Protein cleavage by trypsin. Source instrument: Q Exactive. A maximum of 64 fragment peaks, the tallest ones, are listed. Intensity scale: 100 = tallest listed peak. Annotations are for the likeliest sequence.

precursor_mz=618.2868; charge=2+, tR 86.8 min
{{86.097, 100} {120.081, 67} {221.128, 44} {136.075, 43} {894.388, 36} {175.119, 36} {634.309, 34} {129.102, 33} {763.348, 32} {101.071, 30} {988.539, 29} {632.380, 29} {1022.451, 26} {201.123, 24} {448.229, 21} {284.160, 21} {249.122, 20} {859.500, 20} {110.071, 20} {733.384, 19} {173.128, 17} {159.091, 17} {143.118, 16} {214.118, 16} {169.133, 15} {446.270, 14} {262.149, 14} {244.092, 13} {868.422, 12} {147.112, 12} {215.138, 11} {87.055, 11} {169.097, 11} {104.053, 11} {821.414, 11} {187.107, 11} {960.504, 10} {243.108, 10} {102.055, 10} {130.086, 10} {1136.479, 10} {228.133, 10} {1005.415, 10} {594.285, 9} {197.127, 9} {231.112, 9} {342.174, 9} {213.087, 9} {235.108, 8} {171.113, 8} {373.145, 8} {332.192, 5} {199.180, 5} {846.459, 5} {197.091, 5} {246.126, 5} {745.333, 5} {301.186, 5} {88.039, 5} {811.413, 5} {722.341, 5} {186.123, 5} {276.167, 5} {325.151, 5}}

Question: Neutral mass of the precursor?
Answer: With 1.00728 as the proton mass, (m/z − 1.00728) × 2 = 1234.559 Da.

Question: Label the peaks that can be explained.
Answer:
- 175.12: y_1
- 262.15: y_2
- 448.23: y_3
- 634.31: y_4
- 763.35: y_5
- 894.39: y_6
- 1022.45: y_7
- 1136.48: y_8
- 214.12: b_2
- 342.17: b_3
- 745.33: y_5-H2O
- 1005.42: y_7-NH3
- 197.09: b_2-NH3
- 325.15: b_3-NH3
- 186.12: a_2
- 87.06: N immonium
- 101.07: Q immonium
- 102.06: E immonium
- 104.05: M immonium
- 159.09: W immonium

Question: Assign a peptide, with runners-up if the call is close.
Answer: {"VNQMEWWSR": "firm, 99%"}

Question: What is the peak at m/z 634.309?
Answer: m/z 634.309 is y_4: the last 4 residues (WWSR), charge 1+.

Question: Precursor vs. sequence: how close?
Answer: The calculated m/z is 618.2849, so the error is +3.0 ppm.

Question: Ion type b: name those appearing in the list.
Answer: b2 and b3.